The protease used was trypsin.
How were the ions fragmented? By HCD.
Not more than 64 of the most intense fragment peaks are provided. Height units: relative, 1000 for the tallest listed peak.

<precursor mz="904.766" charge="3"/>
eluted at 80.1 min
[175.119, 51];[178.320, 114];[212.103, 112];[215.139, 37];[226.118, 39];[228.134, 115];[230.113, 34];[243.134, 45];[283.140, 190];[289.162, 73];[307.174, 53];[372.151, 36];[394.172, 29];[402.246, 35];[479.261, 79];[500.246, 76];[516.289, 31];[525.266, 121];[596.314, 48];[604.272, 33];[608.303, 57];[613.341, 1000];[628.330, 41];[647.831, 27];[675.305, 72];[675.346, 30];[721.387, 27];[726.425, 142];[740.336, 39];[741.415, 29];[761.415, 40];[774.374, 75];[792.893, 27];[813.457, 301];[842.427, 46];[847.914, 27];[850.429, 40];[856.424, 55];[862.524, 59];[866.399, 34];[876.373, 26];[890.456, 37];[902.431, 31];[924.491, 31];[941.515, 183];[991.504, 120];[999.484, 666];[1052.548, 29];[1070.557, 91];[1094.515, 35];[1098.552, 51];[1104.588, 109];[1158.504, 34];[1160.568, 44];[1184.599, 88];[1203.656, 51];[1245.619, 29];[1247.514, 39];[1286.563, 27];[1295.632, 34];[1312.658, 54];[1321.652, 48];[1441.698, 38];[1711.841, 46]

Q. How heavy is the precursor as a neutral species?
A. By the relation M = (m/z − 1.00728) × 3, M is 2711.276 Da.

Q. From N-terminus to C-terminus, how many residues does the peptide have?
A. The peptide has 24 residues.

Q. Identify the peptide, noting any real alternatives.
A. {"IEPNAPVEGNSYEQNEQSLPNNLR": "firm"}

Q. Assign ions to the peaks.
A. y1 (175.119); internal PN (212.103); a2 (215.139); internal NL (228.134); b2 (243.134); internal PNA (283.140); y5²⁺ (307.174); internal EQN (372.151); y3 (402.246); internal PNAPV (479.261); y4 (516.289); b5 (525.266); y5-NH3 (596.314); internal PNAPVE (608.303); y5 (613.341); y11-H2O²⁺ (647.831); b7 (721.387); y6 (726.425); y7 (813.457); b8 (850.429); y8-NH3 (924.491); y8 (941.515); y9-H2O (1052.548); y9 (1070.557); y19²⁺ (1094.515); y10 (1184.599); y11-NH3 (1295.632); y11 (1312.658); y12 (1441.698)

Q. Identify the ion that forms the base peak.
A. Assignment for m/z 613.341: y5, i.e. the last 5 residues (PNNLR), charge 1+.

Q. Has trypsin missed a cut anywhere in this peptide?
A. None.

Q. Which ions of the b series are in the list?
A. b2, b5, b7 and b8.